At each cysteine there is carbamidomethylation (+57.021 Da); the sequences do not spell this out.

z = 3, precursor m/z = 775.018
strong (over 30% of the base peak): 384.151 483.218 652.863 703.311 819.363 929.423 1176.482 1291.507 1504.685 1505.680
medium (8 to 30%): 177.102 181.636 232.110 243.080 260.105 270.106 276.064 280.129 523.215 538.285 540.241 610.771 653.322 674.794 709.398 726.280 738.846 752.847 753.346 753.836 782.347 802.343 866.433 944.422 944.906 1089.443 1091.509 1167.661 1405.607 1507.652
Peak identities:
mz,ion
270.106,internal PGD
280.129,y2
384.151,internal PGDN
483.218,internal PGDNV
540.241,internal PGDNVG
610.771,b10++
674.794,b11++
703.311,b12++
752.847,b13++
753.346,b13++ isotope
802.343,y8-NH3
819.363,y8
944.422,b17++
1405.607,b12
1504.685,b13
1505.680,b13 isotope
ID: SVEMHHEQLEQGVPGDNVGFN (90%)
Calculated mass: 2322.0335 Da | Bond coverage: 6 of 20 | Neutral mass: 2322.032 Da

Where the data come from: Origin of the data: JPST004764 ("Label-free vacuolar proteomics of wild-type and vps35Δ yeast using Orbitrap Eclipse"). The sample was obtained from Saccharomyces cerevisiae. Sample details: strain: BY4741; material: isolated vacuoles; genotype: vps35 deletion; time: stationary phase. Proteolytic enzyme: trypsin. Precursors were fragmented using HCD; instrument: Orbitrap Eclipse.